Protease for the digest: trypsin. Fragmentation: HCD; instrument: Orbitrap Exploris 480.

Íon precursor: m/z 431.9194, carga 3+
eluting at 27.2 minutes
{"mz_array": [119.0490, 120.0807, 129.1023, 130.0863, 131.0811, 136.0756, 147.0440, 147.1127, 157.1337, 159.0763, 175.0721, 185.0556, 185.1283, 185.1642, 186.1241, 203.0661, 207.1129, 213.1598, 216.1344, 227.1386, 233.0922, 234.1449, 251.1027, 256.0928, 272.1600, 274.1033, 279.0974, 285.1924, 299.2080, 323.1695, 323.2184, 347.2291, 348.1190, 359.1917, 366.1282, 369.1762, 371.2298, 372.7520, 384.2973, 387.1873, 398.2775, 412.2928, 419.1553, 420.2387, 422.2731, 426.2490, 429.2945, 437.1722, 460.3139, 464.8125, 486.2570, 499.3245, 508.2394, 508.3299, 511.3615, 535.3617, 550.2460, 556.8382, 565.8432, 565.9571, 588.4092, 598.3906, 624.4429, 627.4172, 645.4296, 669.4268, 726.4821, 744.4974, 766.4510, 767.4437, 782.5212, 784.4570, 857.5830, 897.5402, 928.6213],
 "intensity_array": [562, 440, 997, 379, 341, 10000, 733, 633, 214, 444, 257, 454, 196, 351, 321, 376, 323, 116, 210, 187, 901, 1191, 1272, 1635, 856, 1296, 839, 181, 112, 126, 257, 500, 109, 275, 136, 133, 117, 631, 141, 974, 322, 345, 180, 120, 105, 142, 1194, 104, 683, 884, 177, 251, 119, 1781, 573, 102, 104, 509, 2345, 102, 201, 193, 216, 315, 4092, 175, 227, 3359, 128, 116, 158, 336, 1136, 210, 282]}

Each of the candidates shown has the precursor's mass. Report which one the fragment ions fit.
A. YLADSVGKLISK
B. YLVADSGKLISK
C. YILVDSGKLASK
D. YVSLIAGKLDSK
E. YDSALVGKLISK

Select E (YDSALVGKLISK). Match counts for b and y ions: 11 for A, 8 for B, 3 for C, 3 for D and 18 for E.

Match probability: 99%
Peak annotations: {"Y immonium": 136.08, "y6": 645.43, "y7": 744.50, "y11^2": 565.84, "y10^2": 508.33, "internal DSA-H2O": 256.09, "internal DSA": 274.10, "a2": 251.10, "y8^2": 429.29, "y2": 234.14, "y8": 857.58, "y1-H2O": 129.10, "internal DSAL": 387.19, "y9^2": 464.81, "internal SAL": 272.16, "b2": 279.10, "y4": 460.31, "y1": 147.11, "y7^2": 372.75, "y11-H2O^2": 556.84, "y3": 347.23, "internal DS-H2O": 185.06, "internal SA": 159.08, "y1-NH3": 130.09, "internal DS": 203.07, "internal LV-CO": 185.16, "internal GKLI": 412.29, "internal SA-CO": 131.08, "internal LVGK": 398.28, "internal GK": 186.12, "y6-H2O": 627.42, "y9": 928.62, "internal DS-CO": 175.07, "y6^2": 323.22, "y10-H2O^2": 499.32, "y7-H2O": 726.48, "internal AL-CO": 157.13, "y2-H2O": 216.13, "y5": 588.41, "internal AL": 185.13, "internal VGK": 285.19, "b4-H2O": 419.16, "b3": 366.13, "internal SALV": 371.23, "internal LV": 213.16, "internal GKL": 299.21, "b3-H2O": 348.12, "b5": 550.25}